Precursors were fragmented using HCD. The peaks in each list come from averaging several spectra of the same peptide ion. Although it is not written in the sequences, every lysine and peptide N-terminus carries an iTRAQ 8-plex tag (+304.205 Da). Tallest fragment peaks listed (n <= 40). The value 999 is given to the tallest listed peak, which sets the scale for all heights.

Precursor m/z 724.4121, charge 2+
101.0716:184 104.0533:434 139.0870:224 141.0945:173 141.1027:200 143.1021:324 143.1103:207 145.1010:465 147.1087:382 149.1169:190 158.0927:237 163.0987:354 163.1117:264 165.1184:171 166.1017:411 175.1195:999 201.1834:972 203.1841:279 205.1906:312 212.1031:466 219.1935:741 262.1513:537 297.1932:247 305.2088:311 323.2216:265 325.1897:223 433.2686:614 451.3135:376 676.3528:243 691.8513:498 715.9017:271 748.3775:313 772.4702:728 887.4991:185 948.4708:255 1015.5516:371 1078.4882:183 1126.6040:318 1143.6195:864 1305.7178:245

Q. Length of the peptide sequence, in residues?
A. Residues: 10.

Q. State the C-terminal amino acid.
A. R, that is, arginine.

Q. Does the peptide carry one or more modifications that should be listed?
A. The answer is no.

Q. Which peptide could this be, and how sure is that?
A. QQDGSQVLLR (confidence 99%)

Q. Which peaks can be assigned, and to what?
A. 101.0716 is immonium Q; 158.0927 is y_1-NH3; 175.1195 is y_1; 305.2088 is whole tag; 433.2686 is b_1; 676.3528 is b_3; 715.9017 is p-NH3++; 772.4702 is y_7; 887.4991 is y_8; 948.4708 is b_6; 1015.5516 is y_9

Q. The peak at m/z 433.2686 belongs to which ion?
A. At m/z 433.2686 the ion is b_1, which denotes the first residue (Q), charge 1+.

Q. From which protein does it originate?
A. Multidrug resistance protein MdtF (mdtF, P37637), residues 254 to 263.

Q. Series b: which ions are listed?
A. b1, b3 and b6.

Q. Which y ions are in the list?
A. y1, y7, y8 and y9.